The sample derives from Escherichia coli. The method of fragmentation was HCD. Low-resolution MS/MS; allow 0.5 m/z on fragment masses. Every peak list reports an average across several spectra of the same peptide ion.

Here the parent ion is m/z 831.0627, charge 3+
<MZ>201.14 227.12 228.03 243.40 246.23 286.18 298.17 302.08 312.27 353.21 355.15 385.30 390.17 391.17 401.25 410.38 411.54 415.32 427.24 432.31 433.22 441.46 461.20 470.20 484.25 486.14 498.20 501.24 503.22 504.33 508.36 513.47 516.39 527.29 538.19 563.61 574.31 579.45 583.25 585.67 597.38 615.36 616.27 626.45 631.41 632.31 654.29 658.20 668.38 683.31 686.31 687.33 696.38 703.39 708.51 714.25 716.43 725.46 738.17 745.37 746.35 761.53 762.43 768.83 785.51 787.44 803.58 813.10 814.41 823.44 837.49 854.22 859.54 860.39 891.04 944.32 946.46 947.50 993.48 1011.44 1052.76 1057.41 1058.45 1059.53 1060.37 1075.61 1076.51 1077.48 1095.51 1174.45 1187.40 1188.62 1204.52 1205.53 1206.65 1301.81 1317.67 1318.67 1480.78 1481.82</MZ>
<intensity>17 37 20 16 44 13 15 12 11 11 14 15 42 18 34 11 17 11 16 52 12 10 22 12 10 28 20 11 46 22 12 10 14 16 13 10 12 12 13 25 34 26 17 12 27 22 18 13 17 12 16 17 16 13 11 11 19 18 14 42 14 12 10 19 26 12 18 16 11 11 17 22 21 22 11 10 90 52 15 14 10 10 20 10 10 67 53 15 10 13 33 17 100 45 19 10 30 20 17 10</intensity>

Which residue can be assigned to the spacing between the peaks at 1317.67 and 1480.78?
The distance between the peaks is 163.11, which fits the residue mass of tyrosine (Y), 163.06.

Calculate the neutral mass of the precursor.
Applying (m/z − 1.00728) × 3 yields 2490.166 Da.

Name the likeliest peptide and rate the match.
VADDITVAPEYLEESNNQAWAR, 99%

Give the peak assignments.
246.23 (y2) | 432.31 (y3) | 503.22 (y4) | 631.41 (y5) | 745.37 (y6) | 859.54 (y7) | 946.46 (y8) | 1075.61 (y9) | 1204.52 (y10) | 1317.67 (y11) | 1480.78 (y12) | 854.22 (y14++) | 286.18 (b3) | 401.25 (b4) | 615.36 (b6) | 785.51 (b8) | 415.32 (y3-NH3) | 597.38 (b6-H2O) | 696.38 (b7-H2O) | 433.22 (y3 isotope) | 746.35 (y6 isotope) | 947.50 (y8 isotope) | 1076.51 (y9 isotope) | 1205.53 (y10 isotope) | 1318.67 (y11 isotope) | 1481.82 (y12 isotope)

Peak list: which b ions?
b3, b4, b6 and b8.